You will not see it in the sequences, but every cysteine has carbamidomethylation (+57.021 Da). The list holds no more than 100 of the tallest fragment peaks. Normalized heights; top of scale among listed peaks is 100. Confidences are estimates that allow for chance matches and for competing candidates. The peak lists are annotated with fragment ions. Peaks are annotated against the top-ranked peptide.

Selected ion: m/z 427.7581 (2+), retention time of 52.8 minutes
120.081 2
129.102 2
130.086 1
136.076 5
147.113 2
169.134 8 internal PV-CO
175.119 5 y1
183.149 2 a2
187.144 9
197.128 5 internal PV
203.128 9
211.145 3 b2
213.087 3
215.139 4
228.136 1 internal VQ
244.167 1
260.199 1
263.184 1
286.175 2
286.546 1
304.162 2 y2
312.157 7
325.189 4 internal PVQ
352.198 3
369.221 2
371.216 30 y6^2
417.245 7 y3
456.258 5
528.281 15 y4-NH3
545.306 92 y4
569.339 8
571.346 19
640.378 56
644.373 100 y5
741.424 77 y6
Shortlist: {"LPVQLQ[+0.9840]R": 0.85, "IPVQLQ[+0.9840]R": 0.10}
Theoretical neutral mass: 853.5022 Da | Precursor error: -0.6 ppm | Cleavages seen: 6 of 6 | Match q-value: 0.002 | Stretches of unproven order: none

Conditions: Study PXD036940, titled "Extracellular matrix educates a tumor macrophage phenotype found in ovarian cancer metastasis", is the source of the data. Biological source: Homo sapiens. The sample: clinical group: ovarian cancer metastasis; extract: ECM enrichment, urea solubilization, trypsin digest. Digestion of the proteins employed trypsin. Instrument for these spectra: Q Exactive.